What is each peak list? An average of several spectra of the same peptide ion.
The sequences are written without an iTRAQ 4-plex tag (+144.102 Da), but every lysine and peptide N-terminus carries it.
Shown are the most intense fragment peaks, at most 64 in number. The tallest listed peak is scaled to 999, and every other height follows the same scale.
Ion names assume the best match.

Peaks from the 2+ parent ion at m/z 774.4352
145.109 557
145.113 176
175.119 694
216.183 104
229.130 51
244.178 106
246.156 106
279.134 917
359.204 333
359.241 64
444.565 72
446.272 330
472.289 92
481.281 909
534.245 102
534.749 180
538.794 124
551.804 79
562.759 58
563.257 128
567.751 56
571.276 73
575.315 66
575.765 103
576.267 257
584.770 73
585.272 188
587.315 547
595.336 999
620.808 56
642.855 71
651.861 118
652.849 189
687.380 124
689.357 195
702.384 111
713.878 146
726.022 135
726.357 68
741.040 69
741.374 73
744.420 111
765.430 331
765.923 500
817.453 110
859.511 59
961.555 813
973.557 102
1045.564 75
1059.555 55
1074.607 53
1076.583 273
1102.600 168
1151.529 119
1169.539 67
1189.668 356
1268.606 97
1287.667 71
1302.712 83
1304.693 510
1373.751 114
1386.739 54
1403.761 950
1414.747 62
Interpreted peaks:
ion	m/z
y7²⁺	481.281
y7	961.555
y1	175.119
cleaved tag	145.109
b4	587.315
y10	1304.693
p-NH3²⁺	765.923
b2	359.204
p-H2O²⁺	765.430
y4	446.272
y8	1076.583
y6	689.357
y10²⁺	652.849
b7	1102.600
b10²⁺	687.380
y8²⁺	538.794
b9²⁺	651.861
b10	1373.751
b1	244.178
y2	246.156
a1	216.183
b6	973.557
b3	472.289
b9	1302.712
b7²⁺	551.804
y10-NH3	1287.667
b9-H2O²⁺	642.855
y5	575.315
y3	359.241
b5	859.511
y8-NH3	1059.555
a7	1074.607
y2-NH3	229.130
What it could be:
  VDLDKNESLAR | 0.99
Modifications: only the fixed ones; Calculated monoisotopic mass: 1546.8559 Da; Matched intensity: 57%; Backbone bonds with an ion: 10 of 10; Protein match: Thioredoxin 2 (TRX2, Q8IDP4)

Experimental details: Source organism: Plasmodium falciparum. Fragmentation was done with HCD.